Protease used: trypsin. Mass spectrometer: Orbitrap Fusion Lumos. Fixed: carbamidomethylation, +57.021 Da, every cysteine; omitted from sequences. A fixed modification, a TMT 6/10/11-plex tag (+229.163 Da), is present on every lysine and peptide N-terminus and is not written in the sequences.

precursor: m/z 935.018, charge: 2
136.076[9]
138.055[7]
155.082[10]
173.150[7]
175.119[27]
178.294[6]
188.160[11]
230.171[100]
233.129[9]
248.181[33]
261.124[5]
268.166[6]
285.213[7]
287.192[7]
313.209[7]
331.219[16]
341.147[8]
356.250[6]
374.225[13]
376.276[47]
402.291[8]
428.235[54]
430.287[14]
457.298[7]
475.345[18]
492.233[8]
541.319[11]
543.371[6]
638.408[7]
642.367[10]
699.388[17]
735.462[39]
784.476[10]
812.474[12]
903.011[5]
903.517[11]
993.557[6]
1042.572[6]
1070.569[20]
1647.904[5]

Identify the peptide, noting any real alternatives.
  M[Oxidation]DITGLSGNPYVK, 0.99

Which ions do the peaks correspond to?
376.276 y(1), 475.345 y(2), 638.408 y(3), 735.462 y(4), 993.557 y(7), 492.233 b(2), 428.235 b(2)-CH4SO, 541.319 b(3)-CH4SO, 642.367 b(4)-CH4SO, 699.388 b(5)-CH4SO, 812.474 b(6)-CH4SO, 1070.569 b(9)-CH4SO, 903.011 parent-CH4SO²⁺, 136.076 imm(Y), 230.171 tag ion, 903.517 parent-CH4SO²⁺ isotope

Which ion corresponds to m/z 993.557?
That's y(7) at m/z 993.557, in other words the last 7 residues (SGNPYVK), charge 1+.

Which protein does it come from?
Synaptotagmin-11 (Syt11, Q9R0N3), residues 320 to 332.

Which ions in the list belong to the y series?
y1, y2, y3, y4 and y7.